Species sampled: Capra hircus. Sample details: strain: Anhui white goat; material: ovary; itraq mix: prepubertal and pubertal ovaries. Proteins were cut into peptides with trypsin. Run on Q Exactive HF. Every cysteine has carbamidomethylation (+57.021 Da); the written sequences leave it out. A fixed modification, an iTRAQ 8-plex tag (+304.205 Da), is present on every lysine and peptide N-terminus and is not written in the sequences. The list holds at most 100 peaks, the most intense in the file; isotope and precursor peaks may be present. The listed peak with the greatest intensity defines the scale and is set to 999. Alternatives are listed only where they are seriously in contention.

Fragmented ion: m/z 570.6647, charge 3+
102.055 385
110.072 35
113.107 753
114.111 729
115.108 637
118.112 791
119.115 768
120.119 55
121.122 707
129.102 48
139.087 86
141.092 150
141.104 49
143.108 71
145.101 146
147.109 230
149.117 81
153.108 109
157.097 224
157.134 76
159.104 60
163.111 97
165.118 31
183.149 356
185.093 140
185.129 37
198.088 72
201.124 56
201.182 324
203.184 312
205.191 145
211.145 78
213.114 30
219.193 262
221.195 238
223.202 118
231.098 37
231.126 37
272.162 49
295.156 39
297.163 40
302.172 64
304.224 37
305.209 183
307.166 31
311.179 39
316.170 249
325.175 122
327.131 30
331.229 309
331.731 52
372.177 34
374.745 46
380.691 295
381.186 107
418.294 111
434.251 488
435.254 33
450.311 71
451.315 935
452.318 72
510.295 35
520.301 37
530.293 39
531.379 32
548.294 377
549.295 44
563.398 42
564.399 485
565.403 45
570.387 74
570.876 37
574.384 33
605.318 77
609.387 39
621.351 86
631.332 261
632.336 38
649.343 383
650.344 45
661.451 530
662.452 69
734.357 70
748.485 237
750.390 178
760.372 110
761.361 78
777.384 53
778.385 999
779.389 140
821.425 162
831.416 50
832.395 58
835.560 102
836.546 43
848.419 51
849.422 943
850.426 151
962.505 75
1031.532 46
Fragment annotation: 451.315 is y1 | 564.399 is y2 | 661.451 is y3 | 331.229 is y3++ | 748.485 is y4 | 374.745 is y4++ | 434.251 is b1 | 548.294 is b2 | 649.343 is b3 | 778.385 is b4 | 849.422 is b5 | 962.505 is b6 | 631.332 is b3-H2O | 760.372 is b4-H2O | 761.361 is b4-NH3 | 831.416 is b5-H2O | 832.395 is b5-NH3 | 1031.532 is b7-H2O | 520.301 is a2 | 621.351 is a3 | 750.390 is a4 | 821.425 is a5 | 157.097 is internal-SP-CO | 157.134 is internal-AI-CO | 183.149 is internal-PL-CO | 185.093 is internal-SP | 185.129 is internal-AI | 201.124 is internal-IS | 211.145 is internal-PL | 231.098 is internal-TE | 102.055 is E immonium | 305.209 is intact tag | 113.107 is reporter | 114.111 is reporter | 115.108 is reporter | 118.112 is reporter | 119.115 is reporter | 120.119 is reporter | 121.122 is reporter | 331.731 is y3++ M+1 | 435.254 is b1 M+1 | 452.318 is y1 M+1 | 549.295 is b2 M+1 | 565.403 is y2 M+1 | 632.336 is b3-H2O M+1 | 650.344 is b3 M+1 | 662.452 is y3 M+1 | 779.389 is b4 M+1 | 850.426 is b5 M+1
Top candidate: ENTEAISPLK [secure, 99%]
Mods: only the fixed ones
Elemental formula: C61[13C]14H128N18[15N]2O24
Calculated mass: 1708.9821 Da
Mass error: -5.7 ppm
Bond coverage: 9 of 9
Protein match: Actin like 6A (ACTL6A, A0A452EY41)
Taxon: Capra hircus
Neutral mass: 1708.972 Da
Residues whose order the peaks leave open: none